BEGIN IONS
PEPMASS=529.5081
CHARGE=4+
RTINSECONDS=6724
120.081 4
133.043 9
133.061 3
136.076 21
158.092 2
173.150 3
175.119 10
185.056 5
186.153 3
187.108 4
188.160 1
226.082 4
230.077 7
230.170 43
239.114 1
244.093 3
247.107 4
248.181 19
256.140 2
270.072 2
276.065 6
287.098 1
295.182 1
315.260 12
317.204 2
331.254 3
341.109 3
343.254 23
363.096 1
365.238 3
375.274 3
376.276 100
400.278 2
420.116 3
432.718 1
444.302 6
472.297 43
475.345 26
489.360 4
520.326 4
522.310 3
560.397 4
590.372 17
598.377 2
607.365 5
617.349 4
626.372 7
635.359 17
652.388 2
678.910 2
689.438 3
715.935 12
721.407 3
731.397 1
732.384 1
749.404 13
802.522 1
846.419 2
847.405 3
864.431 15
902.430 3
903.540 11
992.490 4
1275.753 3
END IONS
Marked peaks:
- y1, 376.276
- y2, 475.345
- y3, 590.372
- b1, 343.254
- b2, 472.297
- b3, 635.359
- b4, 749.404
- b5, 864.431
- b6, 992.490
- b3-H2O, 617.349
- b4-H2O, 731.397
- b4-NH3, 732.384
- b5-H2O, 846.419
- b5-NH3, 847.405
- a1, 315.260
- a2, 444.302
- a3, 607.365
- a4, 721.407
- internal ND, 230.077
- internal DQ, 244.093
- internal C[Carbamidomethyl]D, 276.065
- internal NDG, 287.098
- internal SC[Carbamidomethyl]D, 363.096
- internal DGSC[Carbamidomethyl], 420.116
- Imm-C(cam), 133.043
- Imm-Y, 136.076
- intact tag, 230.170
Proposed sequence: [TMT6plex]-IEYNDQNDGSC[Carbamidomethyl]DVK[TMT6plex] [0.99]
Mass error: +1.9 ppm
Share of listed intensity explained: 72%
Bond coverage: 9 of 13
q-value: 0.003
Neutral mass: 2114.003 Da

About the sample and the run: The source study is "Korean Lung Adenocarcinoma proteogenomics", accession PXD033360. The biological material was derived from Homo sapiens. Sample details: material: lung tissue; clinical group: never-smoker lung adenocarcinoma without EGFR or ALK alteration; extract: tryptic peptides, high-pH reversed-phase fraction, global proteome; fraction: 10. Peptides were produced with trypsin as the protease. The fragmentation method was HCD, and the measurements were made on Q Exactive.